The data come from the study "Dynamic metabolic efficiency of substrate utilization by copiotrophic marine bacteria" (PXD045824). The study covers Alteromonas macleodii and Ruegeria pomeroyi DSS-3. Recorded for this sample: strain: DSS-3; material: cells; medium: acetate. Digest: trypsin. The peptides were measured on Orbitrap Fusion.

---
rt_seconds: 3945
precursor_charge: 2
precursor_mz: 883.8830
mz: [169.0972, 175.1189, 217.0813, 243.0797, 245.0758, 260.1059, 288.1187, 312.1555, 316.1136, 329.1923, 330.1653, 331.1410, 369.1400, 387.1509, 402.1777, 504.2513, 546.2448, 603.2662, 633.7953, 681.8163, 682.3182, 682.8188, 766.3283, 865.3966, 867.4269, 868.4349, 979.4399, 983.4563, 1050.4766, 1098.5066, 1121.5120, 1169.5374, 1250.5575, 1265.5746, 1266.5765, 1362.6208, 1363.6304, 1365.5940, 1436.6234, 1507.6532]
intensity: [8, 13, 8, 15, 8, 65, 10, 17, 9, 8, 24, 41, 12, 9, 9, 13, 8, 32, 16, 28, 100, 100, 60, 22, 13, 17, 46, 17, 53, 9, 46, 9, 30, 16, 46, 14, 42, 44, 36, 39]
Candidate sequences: {"MQAADEAANVYGGC(cam)GPR": "almost certain"}
Chemical formula: C71H111N23O26S2; Error: +0.1 ppm; Protein match: Sugar ABC transporter, periplasmic sugar-binding protein (SPO0608, Q5LVT7); Taxon: Ruegeria pomeroyi
Labelled peaks:
175.1189	y1
329.1923	y3
546.2448	y5
603.2662	y6
766.3283	y7
865.3966	y8
979.4399	y9
1050.4766	y10
1121.5120	y11
1250.5575	y12
1365.5940	y13
1436.6234	y14
1507.6532	y15
260.1059	b2
331.1410	b3
402.1777	b4
243.0797	b2-NH3
217.0813	int(DE-CO)
245.0758	int(DE)
316.1136	int(ADE)
387.1509	int(AADE)